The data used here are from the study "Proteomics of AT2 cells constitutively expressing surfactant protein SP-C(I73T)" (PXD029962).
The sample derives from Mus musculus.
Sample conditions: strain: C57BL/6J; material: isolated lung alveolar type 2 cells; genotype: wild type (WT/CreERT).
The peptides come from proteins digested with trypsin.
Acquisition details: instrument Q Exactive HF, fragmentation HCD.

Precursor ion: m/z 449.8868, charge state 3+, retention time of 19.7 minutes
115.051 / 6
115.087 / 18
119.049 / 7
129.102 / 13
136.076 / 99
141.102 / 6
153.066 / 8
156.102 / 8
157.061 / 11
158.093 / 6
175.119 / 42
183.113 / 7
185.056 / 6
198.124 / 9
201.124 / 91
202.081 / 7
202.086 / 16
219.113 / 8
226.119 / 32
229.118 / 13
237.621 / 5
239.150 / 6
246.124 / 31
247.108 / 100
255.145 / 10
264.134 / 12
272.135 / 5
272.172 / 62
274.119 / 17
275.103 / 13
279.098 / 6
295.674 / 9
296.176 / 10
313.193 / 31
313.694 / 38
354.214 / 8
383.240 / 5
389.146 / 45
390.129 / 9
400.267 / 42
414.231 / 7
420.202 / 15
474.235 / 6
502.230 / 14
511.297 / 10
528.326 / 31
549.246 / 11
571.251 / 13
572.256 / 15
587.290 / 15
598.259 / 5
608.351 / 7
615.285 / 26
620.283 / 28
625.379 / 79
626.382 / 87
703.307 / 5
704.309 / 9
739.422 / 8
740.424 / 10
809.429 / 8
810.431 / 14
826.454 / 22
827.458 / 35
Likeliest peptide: NTRNEIAEMNR - 0.90
Modifications: none
Elemental formula: C52H90N20O20S
Calculated monoisotopic mass: 1346.6361 Da
Share of listed intensity explained: 11%
Bonds covered: 5 of 10
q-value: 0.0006
Protein match: Keratin, type II cytoskeletal 7 (Krt7, Q9DCV7)
Species: Mus musculus
Stretches of unproven order: N1-E5, M9-N10
Labelled peaks: y1 = 175.119; y5 = 620.283; b5 = 615.285; a5 = 587.290; y3 = 420.202; y4 = 549.246; y1-NH3 = 158.093; b5-NH3 = 598.259; y2-NH3 = 272.135
Another precursor seems to contribute: QYDISNPQKPR, charge 3, m/z 449.24; its peaks: y2 = 272.172; y3 = 400.267; y4 = 528.326; y5 = 625.379; y6 = 739.422; y7 = 826.454